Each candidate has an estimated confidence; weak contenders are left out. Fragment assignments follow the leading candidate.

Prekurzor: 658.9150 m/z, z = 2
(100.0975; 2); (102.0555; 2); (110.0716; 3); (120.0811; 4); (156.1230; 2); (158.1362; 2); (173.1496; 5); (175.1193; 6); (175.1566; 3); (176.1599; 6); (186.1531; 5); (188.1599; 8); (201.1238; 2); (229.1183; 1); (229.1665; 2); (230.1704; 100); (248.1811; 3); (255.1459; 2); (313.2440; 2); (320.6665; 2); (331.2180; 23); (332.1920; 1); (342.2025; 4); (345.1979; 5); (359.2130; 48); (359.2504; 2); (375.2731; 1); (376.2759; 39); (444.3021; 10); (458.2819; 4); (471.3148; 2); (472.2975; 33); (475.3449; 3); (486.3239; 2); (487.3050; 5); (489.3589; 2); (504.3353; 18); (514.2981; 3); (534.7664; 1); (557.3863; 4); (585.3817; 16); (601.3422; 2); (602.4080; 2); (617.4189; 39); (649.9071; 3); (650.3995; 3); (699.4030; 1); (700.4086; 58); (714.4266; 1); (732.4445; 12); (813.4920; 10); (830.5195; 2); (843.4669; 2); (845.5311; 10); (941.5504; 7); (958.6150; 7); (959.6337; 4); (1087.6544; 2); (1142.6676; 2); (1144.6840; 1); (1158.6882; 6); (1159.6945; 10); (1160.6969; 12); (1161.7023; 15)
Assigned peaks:
  102.0555 imm(E)
  201.1238 int(LD-CO)
  229.1183 int(LD)
  230.1704 tag ion
  331.2180 a1
  342.2025 int(LLD)
  359.2130 b1
  359.2504 y1-NH3
  376.2759 y1
  444.3021 a2
  472.2975 b2
  486.3239 y2-H2O
  487.3050 y2-NH3
  504.3353 y2
  557.3863 a3
  585.3817 b3
  617.4189 y3
  649.9071 p-H2O²⁺
  650.3995 p-NH3²⁺
  700.4086 b4
  732.4445 y4
  813.4920 b5
  845.5311 y5
  941.5504 b6
  958.6150 y6
Top candidate: [+229.1629]-ELLDLQK[+229.1629]
Probability correct: 98%
PTMs: a TMT 6/10/11-plex tag on the N-terminus and a TMT 6/10/11-plex tag on K7
Chemical formula: C54[13C]8H107N11[15N]2O17
Theoretical neutral mass: 1315.8117 Da
Intensity explained: 76%
Taxon: Mus musculus
Precursor neutral mass: 1315.815 Da

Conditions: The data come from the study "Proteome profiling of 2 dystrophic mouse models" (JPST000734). Organism(s): Mus musculus. Sample details: strain: C57BL/6 background; material: tibialis anterior muscle; health: mixed: healthy and Duchenne muscular dystrophy models; time: 80 weeks of age; multiplexed genotypes: wild type, mdx, mdx52 (3 mice each); fraction: IEF fraction 37. The peptides come from proteins digested with trypsin. Recorded with HCD fragmentation (instrument: Q Exactive).